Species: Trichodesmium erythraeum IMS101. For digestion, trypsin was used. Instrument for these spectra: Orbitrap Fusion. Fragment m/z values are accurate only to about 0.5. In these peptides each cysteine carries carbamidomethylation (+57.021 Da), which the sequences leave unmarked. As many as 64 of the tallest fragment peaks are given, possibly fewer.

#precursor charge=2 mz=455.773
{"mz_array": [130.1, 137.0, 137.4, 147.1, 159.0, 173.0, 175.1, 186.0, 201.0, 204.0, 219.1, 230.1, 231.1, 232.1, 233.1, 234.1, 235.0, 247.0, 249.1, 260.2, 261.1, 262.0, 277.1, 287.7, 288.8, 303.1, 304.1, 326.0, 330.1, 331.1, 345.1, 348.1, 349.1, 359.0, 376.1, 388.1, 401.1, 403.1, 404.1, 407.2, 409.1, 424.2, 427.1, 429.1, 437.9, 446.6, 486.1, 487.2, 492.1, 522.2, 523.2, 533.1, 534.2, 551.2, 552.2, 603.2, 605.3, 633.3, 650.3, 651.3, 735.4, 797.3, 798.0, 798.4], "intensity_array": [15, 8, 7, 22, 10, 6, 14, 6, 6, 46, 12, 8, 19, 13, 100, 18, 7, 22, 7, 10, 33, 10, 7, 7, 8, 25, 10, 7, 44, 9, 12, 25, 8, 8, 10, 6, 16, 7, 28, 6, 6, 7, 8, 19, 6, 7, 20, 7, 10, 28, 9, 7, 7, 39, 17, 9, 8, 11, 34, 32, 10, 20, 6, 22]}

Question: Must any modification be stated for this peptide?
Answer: No modification to report.

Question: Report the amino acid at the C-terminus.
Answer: The residue is lysine (K).

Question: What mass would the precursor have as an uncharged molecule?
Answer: With 1.00728 as the proton mass, (m/z − 1.00728) × 2 = 909.531 Da.

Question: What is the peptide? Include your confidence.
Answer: LFVFTVGK [high, 99%]

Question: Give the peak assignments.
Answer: 147.1 y1; 204.0 y2; 303.1 y3; 404.1 y4; 551.2 y5; 650.3 y6; 797.3 y7; 261.1 b2; 186.0 y2-H2O; 533.1 y5-H2O; 633.3 y6-NH3; 233.1 a2; 552.2 y5 13C

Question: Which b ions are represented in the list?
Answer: b2.